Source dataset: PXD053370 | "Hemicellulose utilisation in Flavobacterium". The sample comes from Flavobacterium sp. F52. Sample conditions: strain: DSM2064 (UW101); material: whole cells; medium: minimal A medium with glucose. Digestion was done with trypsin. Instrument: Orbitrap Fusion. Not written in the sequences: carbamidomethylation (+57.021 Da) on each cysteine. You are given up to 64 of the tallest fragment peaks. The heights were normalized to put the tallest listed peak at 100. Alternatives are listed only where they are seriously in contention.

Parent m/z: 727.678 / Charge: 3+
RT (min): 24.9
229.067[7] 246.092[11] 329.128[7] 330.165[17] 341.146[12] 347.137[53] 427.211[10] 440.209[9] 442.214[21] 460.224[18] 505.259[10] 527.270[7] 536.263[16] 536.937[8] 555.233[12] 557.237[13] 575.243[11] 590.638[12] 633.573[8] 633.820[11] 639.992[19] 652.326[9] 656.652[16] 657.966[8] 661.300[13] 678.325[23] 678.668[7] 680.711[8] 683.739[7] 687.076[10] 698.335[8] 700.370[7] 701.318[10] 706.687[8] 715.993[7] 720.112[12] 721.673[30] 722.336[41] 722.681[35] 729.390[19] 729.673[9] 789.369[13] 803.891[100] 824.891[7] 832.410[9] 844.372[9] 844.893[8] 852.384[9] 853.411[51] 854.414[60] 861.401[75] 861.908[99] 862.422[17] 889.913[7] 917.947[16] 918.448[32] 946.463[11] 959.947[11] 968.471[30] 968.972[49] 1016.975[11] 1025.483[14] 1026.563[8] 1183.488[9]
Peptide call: MNTIDPNEVNSLPHNEAGTK (confidence 0.99)
Calculated mass: 2180.0168 Da
Cleavages seen: 10 of 19
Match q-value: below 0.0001
Stretches of unproven order: P6-N7, V9-N10, S11-L12, P13-N15, E16-K20
Explained peaks:
229.067[7] [b_2-NH3] 246.092[11] [b_2] 329.128[7] [b_3-H2O] 330.165[17] [int TID] 341.146[12] [int PNE] 347.137[53] [b_3] 427.211[10] [y_8++] 440.209[9] [int IDPN] 442.214[21] [b_4-H2O] 460.224[18] [b_4] 505.259[10] [y_5] 527.270[7] [y_10++] 536.263[16] [?] 536.937[8] [?] 555.233[12] [?] 557.237[13] [b_5-H2O] 575.243[11] [b_5] 590.638[12] [?] 633.573[8] [?] 633.820[11] [y_12++] 639.992[19] [?] 652.326[9] [?] 656.652[16] [?] 657.966[8] [?] 661.300[13] [?] 678.325[23] [?] 678.668[7] [?] 680.711[8] [?] 683.739[7] [?] 687.076[10] [?] 698.335[8] [y_13++] 700.370[7] [?] 701.318[10] [?] 706.687[8] [?] 715.993[7] [?] 720.112[12] [?] 721.673[30] [precursor-H2O+++] 722.336[41] [?] 722.681[35] [?] 729.390[19] [?] 729.673[9] [?] 789.369[13] [?] 803.891[100] [y_15++] 824.891[7] [?] 832.410[9] [?] 844.372[9] [?] 844.893[8] [?] 852.384[9] [?] 853.411[51] [y_8] 854.414[60] [?] 861.401[75] [y_16++] 861.908[99] [y_16++ iso1] 862.422[17] [?] 889.913[7] [?] 917.947[16] [y_17++] 918.448[32] [y_17++ iso1] 946.463[11] [?] 959.947[11] [y_18-NH3++] 968.471[30] [y_18++] 968.972[49] [y_18++ iso1] 1016.975[11] [y_19-NH3++] 1025.483[14] [y_19++] 1026.563[8] [?] 1183.488[9] [?]